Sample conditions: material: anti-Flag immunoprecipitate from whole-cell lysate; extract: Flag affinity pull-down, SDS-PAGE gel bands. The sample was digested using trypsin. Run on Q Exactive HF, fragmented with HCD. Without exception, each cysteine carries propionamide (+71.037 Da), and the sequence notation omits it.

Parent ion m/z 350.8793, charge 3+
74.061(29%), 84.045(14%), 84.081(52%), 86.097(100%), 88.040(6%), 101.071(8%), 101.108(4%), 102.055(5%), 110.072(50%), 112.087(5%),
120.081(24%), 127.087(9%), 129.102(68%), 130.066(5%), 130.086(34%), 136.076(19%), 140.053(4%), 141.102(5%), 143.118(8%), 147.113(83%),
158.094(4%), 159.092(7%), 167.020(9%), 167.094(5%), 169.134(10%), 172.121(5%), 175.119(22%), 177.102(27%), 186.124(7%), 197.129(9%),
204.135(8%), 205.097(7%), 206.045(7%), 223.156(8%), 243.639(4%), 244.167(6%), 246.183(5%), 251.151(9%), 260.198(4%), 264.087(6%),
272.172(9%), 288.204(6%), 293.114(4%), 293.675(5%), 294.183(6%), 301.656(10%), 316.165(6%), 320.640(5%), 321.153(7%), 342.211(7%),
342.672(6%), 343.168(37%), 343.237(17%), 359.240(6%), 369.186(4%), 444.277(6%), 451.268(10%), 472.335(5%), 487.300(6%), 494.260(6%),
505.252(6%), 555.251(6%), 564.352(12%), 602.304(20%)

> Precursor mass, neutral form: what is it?
Applying (m/z − 1.00728) × 3 yields 1049.616 Da.

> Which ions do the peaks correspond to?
{"y1 +K": 147.113, "y1(2+)": 74.061, "y2 +V": 246.183, "y3 +P": 343.237, "y3(2+)": 172.121, "y4 +T": 444.277, "b4": 494.260, "y1-H2O": 129.102, "y1-NH3": 130.086, "immonium K-NH3": 84.081, "immonium L/I": 86.097, "immonium K": 101.108, "immonium Y": 136.076}

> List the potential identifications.
TKYTITPVK
Certainty: 98%

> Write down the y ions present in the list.
y1, y2, y3 and y4.